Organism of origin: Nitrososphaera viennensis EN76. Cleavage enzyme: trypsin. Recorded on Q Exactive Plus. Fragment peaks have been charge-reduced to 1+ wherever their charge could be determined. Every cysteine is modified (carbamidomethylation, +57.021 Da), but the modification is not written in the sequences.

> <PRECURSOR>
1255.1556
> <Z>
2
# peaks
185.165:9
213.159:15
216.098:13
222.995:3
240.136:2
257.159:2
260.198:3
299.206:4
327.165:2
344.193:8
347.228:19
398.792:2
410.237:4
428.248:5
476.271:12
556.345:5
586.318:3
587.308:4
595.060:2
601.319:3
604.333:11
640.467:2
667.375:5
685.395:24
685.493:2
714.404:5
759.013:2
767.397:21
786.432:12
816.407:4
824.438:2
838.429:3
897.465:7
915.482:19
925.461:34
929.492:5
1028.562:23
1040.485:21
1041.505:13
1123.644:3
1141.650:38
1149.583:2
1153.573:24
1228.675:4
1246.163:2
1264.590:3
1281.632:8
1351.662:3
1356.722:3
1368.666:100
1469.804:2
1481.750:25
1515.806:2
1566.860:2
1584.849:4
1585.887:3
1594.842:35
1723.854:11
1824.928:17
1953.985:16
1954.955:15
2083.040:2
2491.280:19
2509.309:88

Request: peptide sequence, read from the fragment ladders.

Taking the precursor at m/z 1255.1556 with its charge of 2+, we get a neutral mass of 2508.297 Da.

y ladder from the C-terminus, baseline water + proton = 19.018:
y2 260.198: +241.180 = a gap that fits K + L/I (order open)
y3 347.228: +87.030 = S
y4 476.271: +129.043 = E
y5 604.333: +128.062 = Q
y6 767.397: +163.064 = Y
y7 838.429: +71.032 = A
y8 925.461: +87.032 = S
y9 1040.485: +115.024 = D
y10 1153.573: +113.088 = L/I
y11 1281.632: +128.059 = Q
y12 1368.666: +87.034 = S
y13 1481.750: +113.084 = L/I
y14 1594.842: +113.092 = L/I
y16 1824.928: +230.086 = a gap that fits E + T (order open)
y17 1953.985: +129.057 = E
Difference between MH+ and the last y ion: 555.32 = residues not identified by this step

Stepping through the b ions from the N-terminus, beginning from a proton (1.007):
b2 213.159: +212.152 = a gap that fits L/I + V (order open)
b4 428.248: +215.089 = a gap that fits N + T, or Q + S (order open)
b5 556.345: +128.097 = K
b6 685.395: +129.050 = E
b7 786.432: +101.037 = T
b8 915.482: +129.050 = E
b9 1028.562: +113.080 = L/I
b10 1141.650: +113.088 = L/I
b11 1228.675: +87.025 = S
b12 1356.722: +128.047 = Q
b13 1469.804: +113.082 = L/I
b14 1584.849: +115.045 = D

Sequence with mass gaps: (212.152 Da)(215.089 Da)KETELLSQLDSAYQES(241.180 Da). Leu and Ile weigh the same, so both are written L.

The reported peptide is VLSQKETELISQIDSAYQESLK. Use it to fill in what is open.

VL weighs 212.152, for the gap of 212.152.
SQ weighs 215.091, for the gap of 215.089.
LK weighs 241.179, for the gap of 241.180.
Peptide mass: 2508.296 Da (calculated).

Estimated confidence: 0.99
Assignments: 185.165 [a2]; 213.159 [b2]; 216.098 [internal SQ]; 257.159 [internal QK]; 260.198 [y2]; 344.193 [internal SQK]; 347.228 [y3]; 410.237 [b4-H2O]; 428.248 [b4]; 476.271 [y4]; 556.345 [b5]; 586.318 [y5-H2O]; 587.308 [y5-NH3]; 604.333 [y5]; 667.375 [b6-H2O]; 685.395 [b6]; 767.397 [y6]; 786.432 [b7]; 838.429 [y7]; 897.465 [b8-H2O]; 915.482 [b8]; 925.461 [y8]; 1028.562 [b9]; 1040.485 [y9]; 1123.644 [b10-H2O]; 1141.650 [b10]; 1153.573 [y10]; 1228.675 [b11]; 1246.163 [parent-H2O^2]; 1264.590 [y11-NH3]; 1281.632 [y11]; 1351.662 [y12-NH3]; 1356.722 [b12]; 1368.666 [y12]; 1469.804 [b13]; 1481.750 [y13]; 1566.860 [b14-H2O]; 1584.849 [b14]; 1594.842 [y14]; 1723.854 [y15]; 1824.928 [y16]; 1953.985 [y17]; 2509.309 [parent]